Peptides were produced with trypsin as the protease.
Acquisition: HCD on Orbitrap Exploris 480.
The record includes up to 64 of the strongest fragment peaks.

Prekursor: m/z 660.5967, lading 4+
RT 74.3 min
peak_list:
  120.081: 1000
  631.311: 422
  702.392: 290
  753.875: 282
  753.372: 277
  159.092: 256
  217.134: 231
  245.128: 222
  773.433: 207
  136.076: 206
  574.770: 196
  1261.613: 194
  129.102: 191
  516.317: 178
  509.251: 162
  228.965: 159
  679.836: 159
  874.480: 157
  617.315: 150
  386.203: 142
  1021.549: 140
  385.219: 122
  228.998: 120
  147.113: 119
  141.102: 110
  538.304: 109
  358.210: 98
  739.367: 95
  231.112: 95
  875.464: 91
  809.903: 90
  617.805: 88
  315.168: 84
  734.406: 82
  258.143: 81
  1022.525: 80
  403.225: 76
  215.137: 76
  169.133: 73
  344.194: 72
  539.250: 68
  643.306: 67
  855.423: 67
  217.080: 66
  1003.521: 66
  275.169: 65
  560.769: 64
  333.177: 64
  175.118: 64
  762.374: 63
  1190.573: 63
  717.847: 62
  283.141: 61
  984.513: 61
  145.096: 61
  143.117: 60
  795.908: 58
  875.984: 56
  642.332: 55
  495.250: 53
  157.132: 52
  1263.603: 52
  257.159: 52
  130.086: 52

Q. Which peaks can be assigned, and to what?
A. 120.081 is immonium F; 129.102 is y1-H2O; 130.086 is y1-NH3; 141.102 is a2; 147.113 is y1; 159.092 is immonium W; 217.134 is int(PF-CO); 245.128 is int(PF); 257.159 is y2-H2O; 258.143 is y2-NH3; 275.169 is y2; 358.210 is int(IPF); 385.219 is y3-H2O; 386.203 is y3-NH3; 403.225 is y3; 509.251 is b10++; 516.317 is y4; 574.770 is b11++; 631.311 is b12++; 679.836 is b13++; 702.392 is y5; 753.372 is b14++; 753.875 is b14++ M+1; 773.433 is y6; 809.903 is b15++; 874.480 is y7; 1003.521 is y8-H2O; 1021.549 is y8; 1261.613 is b12

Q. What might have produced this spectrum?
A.
  APSLGM(+15.99)HIGHMIPFIFTAWLQQK (prob. 90%)
  APSLGMHIGHM(+15.99)IPFIFTAWLQQK (prob. 5%)

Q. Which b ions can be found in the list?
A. b10, b11, b12, b13, b14 and b15.

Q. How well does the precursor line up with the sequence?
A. theoretical_mz=660.5961; error=+0.9 ppm.

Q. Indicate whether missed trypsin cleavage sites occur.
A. No, none.